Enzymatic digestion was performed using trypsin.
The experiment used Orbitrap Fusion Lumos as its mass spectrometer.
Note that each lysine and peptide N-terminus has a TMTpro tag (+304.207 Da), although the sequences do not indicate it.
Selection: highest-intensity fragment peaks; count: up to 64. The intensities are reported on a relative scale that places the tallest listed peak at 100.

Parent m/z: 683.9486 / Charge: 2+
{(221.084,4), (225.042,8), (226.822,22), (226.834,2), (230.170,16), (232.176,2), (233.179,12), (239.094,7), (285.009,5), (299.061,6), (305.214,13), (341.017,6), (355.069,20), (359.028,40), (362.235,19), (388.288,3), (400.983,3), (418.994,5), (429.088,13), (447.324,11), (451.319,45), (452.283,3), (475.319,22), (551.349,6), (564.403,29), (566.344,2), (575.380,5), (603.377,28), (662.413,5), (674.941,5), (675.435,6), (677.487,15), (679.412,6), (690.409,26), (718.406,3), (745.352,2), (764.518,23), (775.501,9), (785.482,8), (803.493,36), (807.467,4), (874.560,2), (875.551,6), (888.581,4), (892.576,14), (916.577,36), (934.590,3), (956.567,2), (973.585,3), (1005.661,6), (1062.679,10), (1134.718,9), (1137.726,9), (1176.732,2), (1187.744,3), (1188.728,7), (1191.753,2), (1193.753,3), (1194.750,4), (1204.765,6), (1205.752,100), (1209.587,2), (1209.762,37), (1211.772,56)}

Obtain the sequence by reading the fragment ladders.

The precursor m/z of 683.9486 at charge 2+ translates to a neutral mass of 1365.883 Da.

Stepping through the y ions from the C-terminus, beginning from water plus a proton (19.018):
y1 451.319: +432.301 = K(+304.21)
y2 564.403: +113.084 = L/I
y3 677.487: +113.084 = L/I
y4 764.518: +87.031 = S
y5 892.576: +128.058 = Q
y6 1005.661: +113.085 = L/I
MH+ minus the last y ion: 361.23 = G with the terminal +304.21

b series | from N-terminus | start H+ (1.007):
b1 362.235: +361.228 = G with the terminal +304.21
b2 475.319: +113.084 = L/I
b3 603.377: +128.058 = Q
b4 690.409: +87.032 = S
b5 803.493: +113.084 = L/I
b6 916.577: +113.084 = L/I
Spacing between the final b ion and MH+ minus water: 432.30 = K(+304.21)

Peptide matched to the spectrum: GIQSLLK, computed mass 1365.884 Da. These steps cannot tell L from I.

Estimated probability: 99%
Marked peaks: 305.21 intact tag | 362.24 b(1) | 447.32 a(2) | 451.32 y(1) | 475.32 b(2) | 564.40 y(2) | 575.38 a(3) | 603.38 b(3) | 662.41 a(4) | 674.94 parent-H2O^2+ | 675.44 parent-NH3^2+ | 677.49 y(3) | 690.41 b(4) | 764.52 y(4) | 775.50 a(5) | 785.48 b(5)-H2O | 803.49 b(5) | 874.56 y(5)-H2O | 875.55 y(5)-NH3 | 888.58 a(6) | 892.58 y(5) | 916.58 b(6) | 1005.66 y(6)